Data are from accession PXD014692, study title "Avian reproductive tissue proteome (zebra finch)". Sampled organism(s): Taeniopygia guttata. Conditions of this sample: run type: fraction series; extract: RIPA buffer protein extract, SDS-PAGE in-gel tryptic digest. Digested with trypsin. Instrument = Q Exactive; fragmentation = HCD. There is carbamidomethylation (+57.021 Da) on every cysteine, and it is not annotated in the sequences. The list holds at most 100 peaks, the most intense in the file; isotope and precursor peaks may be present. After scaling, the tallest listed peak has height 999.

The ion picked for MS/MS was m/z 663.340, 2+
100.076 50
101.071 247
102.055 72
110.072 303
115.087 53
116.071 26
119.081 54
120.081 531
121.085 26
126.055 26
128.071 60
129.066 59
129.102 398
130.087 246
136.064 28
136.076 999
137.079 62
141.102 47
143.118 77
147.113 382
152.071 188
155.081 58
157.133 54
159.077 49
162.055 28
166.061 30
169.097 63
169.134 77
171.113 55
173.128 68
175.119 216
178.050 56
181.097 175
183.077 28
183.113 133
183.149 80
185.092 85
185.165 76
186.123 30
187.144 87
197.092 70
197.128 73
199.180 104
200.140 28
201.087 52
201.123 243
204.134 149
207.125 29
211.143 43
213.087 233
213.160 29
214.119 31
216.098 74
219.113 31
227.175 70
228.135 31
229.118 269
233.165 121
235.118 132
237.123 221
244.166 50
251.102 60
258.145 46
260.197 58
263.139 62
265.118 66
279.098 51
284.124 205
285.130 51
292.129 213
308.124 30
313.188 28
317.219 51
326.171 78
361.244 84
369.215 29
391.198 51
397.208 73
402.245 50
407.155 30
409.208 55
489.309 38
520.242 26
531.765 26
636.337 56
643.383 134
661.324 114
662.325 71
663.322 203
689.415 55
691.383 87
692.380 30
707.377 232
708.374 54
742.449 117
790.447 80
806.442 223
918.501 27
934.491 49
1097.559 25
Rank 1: LDYQVAM[Oxidation]QTLK
P(correct): 99%
Modified residues: oxidation on M7
Formula: C58H96N14O19S
Matched intensity: 37%
Precursor neutral mass: 1324.665 Da
Residues the ladder does not order: L1-D2
Peaks accounted for: 101.071 immonium Q, 129.102 y1-H2O, 130.087 y1-NH3, 136.076 immonium Y, 137.079 immonium Y M+1, 147.113 y1, 201.123 a2, 229.118 b2, 260.197 y2, 361.244 y3, 391.198 internal YQV, 407.155 internal DYQ, 489.309 y4, 520.242 b4, 636.337 y5, 707.377 y6, 708.374 y6 M+1, 742.449 y7-CH4SO, 806.442 y7, 934.491 y8, 1097.559 y9